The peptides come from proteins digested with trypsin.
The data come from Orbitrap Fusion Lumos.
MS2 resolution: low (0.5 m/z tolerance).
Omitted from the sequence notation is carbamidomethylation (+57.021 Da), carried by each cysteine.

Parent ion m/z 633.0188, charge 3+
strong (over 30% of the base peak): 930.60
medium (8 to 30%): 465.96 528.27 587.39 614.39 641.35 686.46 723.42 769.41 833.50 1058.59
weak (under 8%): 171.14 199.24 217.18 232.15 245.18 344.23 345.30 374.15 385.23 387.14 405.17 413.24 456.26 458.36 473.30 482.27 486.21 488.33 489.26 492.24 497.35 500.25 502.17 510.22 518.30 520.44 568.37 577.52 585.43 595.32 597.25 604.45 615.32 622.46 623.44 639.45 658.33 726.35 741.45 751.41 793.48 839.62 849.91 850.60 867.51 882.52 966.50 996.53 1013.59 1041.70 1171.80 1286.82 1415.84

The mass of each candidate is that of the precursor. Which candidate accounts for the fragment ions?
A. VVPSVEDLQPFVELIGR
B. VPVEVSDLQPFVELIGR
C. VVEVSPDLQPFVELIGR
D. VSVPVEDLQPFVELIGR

A, namely VVPSVEDLQPFVELIGR.

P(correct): 99%
What each peak is:
mz,ion
171.14,a2
199.24,b2
232.15,y2
345.30,y3
458.36,y4
465.96,y8²⁺
482.27,b5
587.39,y5
686.46,y6
726.35,b7
833.50,y7
839.62,b8
849.91,y15²⁺
930.60,y8
1058.59,y9
1171.80,y10
1286.82,y11
1415.84,y12